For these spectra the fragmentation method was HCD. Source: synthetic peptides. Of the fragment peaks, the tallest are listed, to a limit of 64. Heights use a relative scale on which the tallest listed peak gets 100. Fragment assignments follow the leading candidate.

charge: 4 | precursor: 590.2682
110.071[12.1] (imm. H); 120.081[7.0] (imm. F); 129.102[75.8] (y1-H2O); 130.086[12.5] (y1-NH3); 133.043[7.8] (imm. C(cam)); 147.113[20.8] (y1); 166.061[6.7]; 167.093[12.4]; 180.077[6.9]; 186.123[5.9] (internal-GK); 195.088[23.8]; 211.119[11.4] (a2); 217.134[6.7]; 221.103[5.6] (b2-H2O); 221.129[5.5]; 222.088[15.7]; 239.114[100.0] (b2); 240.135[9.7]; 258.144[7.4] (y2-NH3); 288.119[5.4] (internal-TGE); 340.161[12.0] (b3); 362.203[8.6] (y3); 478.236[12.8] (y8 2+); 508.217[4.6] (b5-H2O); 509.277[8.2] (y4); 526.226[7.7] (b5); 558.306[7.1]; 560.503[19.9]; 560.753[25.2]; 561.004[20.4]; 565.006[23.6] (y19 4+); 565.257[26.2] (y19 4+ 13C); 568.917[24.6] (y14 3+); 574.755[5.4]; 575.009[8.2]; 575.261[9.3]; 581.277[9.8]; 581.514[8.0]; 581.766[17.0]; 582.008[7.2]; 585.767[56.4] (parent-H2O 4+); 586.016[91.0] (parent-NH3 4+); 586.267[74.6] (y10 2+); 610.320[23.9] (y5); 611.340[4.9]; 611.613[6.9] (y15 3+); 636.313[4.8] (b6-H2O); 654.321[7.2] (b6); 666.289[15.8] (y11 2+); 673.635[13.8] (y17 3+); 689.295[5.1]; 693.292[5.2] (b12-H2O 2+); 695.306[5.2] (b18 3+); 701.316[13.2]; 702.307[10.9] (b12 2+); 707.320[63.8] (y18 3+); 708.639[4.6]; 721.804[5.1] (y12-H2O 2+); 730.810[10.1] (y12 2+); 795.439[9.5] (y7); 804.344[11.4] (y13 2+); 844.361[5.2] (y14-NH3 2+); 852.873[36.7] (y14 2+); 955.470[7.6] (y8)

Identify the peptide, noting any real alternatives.
THTGEKPFEC[Carbamidomethyl]SEC[Carbamidomethyl]GKTFSQK
Match probability: 0.99